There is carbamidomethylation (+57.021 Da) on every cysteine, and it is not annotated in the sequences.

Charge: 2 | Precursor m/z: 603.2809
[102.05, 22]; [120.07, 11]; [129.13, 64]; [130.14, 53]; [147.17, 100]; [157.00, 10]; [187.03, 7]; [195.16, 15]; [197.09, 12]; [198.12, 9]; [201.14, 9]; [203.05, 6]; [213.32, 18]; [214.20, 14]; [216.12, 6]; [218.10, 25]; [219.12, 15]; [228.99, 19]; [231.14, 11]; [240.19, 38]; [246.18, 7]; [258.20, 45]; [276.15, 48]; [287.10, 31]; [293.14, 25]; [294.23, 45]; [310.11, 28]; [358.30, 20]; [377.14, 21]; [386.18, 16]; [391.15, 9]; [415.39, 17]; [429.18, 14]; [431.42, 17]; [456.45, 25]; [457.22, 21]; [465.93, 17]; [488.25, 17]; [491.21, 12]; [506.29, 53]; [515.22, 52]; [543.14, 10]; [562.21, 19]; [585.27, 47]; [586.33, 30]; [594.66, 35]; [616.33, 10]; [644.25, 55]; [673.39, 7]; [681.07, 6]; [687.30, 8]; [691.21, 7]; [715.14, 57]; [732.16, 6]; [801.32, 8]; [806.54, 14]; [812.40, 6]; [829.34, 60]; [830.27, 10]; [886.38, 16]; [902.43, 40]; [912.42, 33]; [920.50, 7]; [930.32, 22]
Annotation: 147.17 = y1, 276.15 = y2, 377.14 = y3, 491.21 = y4, 562.21 = y5, 691.21 = y6, 515.22 = b4, 644.25 = b5, 358.30 = b6++, 829.34 = b7, 930.32 = b8, 129.13 = y1-H2O, 673.39 = y6-H2O, 197.09 = b2-NH3, 812.40 = b7-NH3, 912.42 = b8-H2O, 687.30 = a6, 801.32 = a7, 830.27 = b7 isotope
Call: GRWDEANTEK
Estimated probability: 0.99
PTMs: none; Chemical formula: C50H76N16O19; Monoisotopic mass: 1204.5473 Da; Error: -0.0 ppm; Share of listed intensity explained: 37%; Backbone bonds with an ion: 6 of 9; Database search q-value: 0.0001; Measured neutral mass: 1204.547 Da; Order taken from the database: G1-D4

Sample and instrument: Protein cleavage by trypsin. Mass spectrometer: Orbitrap Fusion Lumos. MS2 resolution: low (0.5 m/z tolerance).